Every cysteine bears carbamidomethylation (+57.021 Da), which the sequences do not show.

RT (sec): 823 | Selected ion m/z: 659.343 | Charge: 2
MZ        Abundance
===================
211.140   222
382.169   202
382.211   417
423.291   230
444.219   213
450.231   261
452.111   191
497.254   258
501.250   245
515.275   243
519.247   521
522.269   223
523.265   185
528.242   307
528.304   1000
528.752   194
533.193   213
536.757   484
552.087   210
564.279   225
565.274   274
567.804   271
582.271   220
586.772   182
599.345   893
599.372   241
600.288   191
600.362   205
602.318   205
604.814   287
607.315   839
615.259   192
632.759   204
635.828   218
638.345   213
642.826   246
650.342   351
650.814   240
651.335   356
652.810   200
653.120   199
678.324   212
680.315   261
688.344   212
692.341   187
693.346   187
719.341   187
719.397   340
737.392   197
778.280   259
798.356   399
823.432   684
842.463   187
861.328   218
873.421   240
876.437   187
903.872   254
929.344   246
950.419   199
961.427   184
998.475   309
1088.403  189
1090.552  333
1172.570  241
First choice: NLD(-18.01)GISHAPNAVK, probability 0.85
Elemental formula: C57H92N18O18
Calculated monoisotopic mass: 1316.6837 Da
Bonds covered: 8 of 12
Precursor neutral mass: 1316.671 Da
Order taken from the database: D3-G4, S6-H7, N10-A11, V12-K13
Fragment annotation: 382.169 b(4); 444.219 b(9)++; 528.242 b(11)-NH3++; 528.304 y(5); 536.757 b(11)++; 564.279 b(6)-H2O; 599.345 y(6); 602.318 y(12)++; 650.342 p-H2O++; 719.341 b(7); 823.432 y(8); 1090.552 y(11)

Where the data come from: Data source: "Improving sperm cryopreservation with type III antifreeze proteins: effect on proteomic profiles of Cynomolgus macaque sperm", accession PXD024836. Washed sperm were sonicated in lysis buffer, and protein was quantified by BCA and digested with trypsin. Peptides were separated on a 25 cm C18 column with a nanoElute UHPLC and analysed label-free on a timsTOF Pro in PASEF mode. Conditions of this sample: organism: Macaca fascicularis; material: sperm. Protease: trypsin. Instrument = timsTOF Pro.